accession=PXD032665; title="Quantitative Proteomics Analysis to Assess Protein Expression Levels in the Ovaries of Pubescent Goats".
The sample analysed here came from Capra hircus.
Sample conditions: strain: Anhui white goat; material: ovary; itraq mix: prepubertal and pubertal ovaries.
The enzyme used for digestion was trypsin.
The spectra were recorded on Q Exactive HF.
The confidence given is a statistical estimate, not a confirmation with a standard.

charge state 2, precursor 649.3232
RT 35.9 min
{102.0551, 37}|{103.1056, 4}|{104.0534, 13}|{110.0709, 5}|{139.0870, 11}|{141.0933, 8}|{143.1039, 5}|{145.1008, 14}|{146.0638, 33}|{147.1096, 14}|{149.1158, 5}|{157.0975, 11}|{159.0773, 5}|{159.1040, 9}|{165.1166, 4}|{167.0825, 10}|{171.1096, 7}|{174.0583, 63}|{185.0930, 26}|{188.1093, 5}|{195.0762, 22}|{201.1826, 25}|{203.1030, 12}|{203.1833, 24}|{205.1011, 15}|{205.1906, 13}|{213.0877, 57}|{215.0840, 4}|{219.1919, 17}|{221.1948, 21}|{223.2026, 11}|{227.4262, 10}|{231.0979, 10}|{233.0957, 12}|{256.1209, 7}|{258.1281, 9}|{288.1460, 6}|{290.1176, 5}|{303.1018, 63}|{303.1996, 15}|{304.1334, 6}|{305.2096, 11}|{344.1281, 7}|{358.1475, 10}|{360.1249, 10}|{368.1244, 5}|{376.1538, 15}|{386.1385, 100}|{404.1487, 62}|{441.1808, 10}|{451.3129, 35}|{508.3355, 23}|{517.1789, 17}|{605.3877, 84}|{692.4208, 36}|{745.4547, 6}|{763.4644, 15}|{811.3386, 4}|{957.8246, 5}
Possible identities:
- [Acetyl]-METMASPGK[iTRAQ8plex] [99%]
Formula: C47[13C]7H92N13[15N]O18S2 | Theoretical neutral mass: 1296.6361 Da | Precursor error: -3.2 ppm | Intensity explained: 71% | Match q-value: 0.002 | Species: Capra hircus | Measured neutral mass: 1296.632 Da
Fragment ions: 386.1385 = b3-18, 605.3877 = y3, 174.0583 = b1, 303.1018 = b2, 404.1487 = b3, 213.0877 = internal ET-18, 102.0551 = Imm-E, 692.4208 = y4, 451.3129 = y1, 146.0638 = a1, 185.0930 = internal SP, 508.3355 = y2, 517.1789 = b4-18, 376.1538 = a3, 763.4644 = y5, 205.1011 = internal TM-28, 104.0534 = Imm-M, 203.1030 = internal ET-28, 233.0957 = internal TM, 305.2096 = tag ion, 157.0975 = internal SP-28, 231.0979 = internal ET, 167.0825 = internal SP-18, 304.1334 = internal TMA, 745.4547 = y5-18, 290.1176 = internal MAS, 159.0773 = internal AS, 215.0840 = internal TM-18